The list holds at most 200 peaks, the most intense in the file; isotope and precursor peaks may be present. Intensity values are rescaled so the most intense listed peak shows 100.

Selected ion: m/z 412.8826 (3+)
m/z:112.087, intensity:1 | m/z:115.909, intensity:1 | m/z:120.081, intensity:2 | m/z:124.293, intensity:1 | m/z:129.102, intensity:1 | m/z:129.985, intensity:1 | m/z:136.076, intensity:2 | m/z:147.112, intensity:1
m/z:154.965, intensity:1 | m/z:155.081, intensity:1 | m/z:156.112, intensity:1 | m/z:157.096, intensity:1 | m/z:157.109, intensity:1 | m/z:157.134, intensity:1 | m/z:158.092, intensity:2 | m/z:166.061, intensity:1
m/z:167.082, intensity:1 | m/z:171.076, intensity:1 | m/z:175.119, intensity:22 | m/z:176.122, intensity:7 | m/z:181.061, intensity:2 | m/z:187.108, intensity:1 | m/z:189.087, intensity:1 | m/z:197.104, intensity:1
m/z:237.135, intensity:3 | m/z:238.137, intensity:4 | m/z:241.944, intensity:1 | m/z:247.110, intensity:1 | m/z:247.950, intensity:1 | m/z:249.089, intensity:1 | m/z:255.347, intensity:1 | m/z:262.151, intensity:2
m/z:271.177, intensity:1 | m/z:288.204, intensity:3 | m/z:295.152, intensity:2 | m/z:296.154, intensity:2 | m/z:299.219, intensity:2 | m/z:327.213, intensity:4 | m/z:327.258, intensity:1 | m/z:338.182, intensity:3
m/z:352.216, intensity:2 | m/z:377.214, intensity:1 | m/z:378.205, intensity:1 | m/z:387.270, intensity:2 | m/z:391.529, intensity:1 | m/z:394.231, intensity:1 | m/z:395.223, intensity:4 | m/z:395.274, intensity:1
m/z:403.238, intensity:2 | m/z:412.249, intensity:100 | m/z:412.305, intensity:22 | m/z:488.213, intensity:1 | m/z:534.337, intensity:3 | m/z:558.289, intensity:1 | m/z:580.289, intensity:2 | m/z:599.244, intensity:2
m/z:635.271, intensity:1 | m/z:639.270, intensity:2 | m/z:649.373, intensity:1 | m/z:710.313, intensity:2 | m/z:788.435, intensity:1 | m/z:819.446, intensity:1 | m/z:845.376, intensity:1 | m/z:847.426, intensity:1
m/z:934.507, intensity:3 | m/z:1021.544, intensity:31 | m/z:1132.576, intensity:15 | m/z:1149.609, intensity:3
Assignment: SQSERDFVLR
Chance of being right: 99%
PTMs: none
Share of listed intensity explained: 35%
Cleavages seen: 9 of 9
Neutral mass: 1235.626 Da
Stretches of unproven order: none
Annotated peaks: 112.087 = imm(R-NH3), 120.081 = imm(F), 157.109 = y1-H2O, 158.092 = y1-NH3, 175.119 = y1, 176.122 = y1 M+1, 271.177 = y2-NH3, 288.204 = y2, 387.270 = y3, 394.231 = y6-H2O 2+, 403.238 = y6 2+, 488.213 = internal SERD, 534.337 = y4, 649.373 = y5, 788.435 = y6-NH3, 934.507 = y7, 1021.544 = y8, 1132.576 = y9-NH3, 1149.609 = y9

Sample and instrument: Sample source (organism): Drosophila melanogaster. The sample: strain: S2 cell line; material: cells; extract: anti-HA immunoprecipitate, in-gel digest. Enzymatic digestion was performed using trypsin. The measurements were made on Orbitrap Fusion Lumos. Where isotope peaks gave a fragment's charge, it was converted to its singly charged m/z.